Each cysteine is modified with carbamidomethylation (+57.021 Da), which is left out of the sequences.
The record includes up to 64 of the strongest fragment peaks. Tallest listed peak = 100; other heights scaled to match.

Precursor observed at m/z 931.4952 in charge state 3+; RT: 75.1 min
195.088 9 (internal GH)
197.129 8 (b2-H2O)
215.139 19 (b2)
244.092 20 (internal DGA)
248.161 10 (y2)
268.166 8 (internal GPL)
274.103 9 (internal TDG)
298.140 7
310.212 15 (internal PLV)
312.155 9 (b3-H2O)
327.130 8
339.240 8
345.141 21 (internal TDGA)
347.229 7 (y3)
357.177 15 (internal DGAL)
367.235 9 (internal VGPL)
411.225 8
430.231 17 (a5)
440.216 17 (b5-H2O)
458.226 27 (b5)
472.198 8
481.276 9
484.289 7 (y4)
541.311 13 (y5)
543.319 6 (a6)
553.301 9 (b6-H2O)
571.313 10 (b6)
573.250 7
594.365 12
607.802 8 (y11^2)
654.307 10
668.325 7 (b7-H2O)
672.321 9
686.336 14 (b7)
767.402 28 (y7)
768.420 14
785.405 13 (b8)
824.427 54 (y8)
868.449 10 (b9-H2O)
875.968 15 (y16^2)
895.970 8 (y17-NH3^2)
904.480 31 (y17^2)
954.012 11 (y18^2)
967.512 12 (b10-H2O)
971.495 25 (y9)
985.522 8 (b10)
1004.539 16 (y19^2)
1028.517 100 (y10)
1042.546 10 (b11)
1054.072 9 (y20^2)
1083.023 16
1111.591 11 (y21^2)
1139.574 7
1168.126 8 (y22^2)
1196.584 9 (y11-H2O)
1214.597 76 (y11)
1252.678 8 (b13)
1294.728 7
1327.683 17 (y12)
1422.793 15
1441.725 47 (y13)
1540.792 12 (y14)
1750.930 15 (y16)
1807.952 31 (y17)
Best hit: LTDGALDVTVGPLVNLWGFGPEGHVTK
Confidence: firm, 99%
Close rivals: n/a
PTMs: none; Monoisotopic mass: 2791.4545 Da; Share of listed intensity explained: 86%; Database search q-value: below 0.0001; Protein match: FAD:protein FMN transferase (GPY51_14075, A0A6L9JMA2); Residues: 110-136; Taxon: Photorhabdus laumondii; Residues whose order the peaks leave open: L1-T2, D3-A5, P12-L13, P21-E22, T26-K27

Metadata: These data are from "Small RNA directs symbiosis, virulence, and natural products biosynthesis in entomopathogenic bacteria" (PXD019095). Taxon: Photorhabdus laumondii. Protein digestion was performed with trypsin. Measured on Q Exactive.